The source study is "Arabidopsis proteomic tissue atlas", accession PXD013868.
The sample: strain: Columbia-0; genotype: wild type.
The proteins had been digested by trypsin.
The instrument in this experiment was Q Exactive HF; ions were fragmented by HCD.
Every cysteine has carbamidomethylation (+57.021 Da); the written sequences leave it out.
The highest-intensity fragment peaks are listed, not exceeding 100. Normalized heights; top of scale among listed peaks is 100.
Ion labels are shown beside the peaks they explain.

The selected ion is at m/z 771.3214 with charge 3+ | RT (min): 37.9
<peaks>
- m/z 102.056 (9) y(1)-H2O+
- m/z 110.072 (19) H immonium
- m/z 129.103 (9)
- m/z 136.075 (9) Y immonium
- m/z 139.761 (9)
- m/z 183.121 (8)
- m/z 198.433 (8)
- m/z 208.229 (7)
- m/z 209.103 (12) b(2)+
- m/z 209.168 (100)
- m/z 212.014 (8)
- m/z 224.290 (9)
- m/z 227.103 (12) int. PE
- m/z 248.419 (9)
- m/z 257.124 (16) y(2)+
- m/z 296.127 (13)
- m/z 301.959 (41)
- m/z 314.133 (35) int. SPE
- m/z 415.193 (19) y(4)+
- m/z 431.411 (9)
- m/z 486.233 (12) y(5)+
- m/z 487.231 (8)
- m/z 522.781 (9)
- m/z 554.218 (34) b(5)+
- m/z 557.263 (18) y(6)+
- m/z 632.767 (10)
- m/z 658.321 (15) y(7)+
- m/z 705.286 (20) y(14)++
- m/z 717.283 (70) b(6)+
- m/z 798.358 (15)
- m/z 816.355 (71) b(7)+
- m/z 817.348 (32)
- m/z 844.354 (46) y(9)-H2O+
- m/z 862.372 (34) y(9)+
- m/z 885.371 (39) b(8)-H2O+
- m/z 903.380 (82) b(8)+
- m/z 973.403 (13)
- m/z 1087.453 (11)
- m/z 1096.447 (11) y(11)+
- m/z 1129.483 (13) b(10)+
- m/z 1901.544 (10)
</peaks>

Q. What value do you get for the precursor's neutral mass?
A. 2310.942 Da, where the mass equals 3 times (m/z − 1.00728).

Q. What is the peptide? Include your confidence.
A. HASEEYVSPESSM(+15.99)GM(+15.99)TAASAHT
Est. probability: 99%
Alternative assignments: none found

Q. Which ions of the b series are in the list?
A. b2, b5, b6, b7, b8 and b10.

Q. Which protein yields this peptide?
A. AFP homolog 2 (AFPH2, Q9SV55), residues 404 to 425; number of other genes with the same peptide: 2.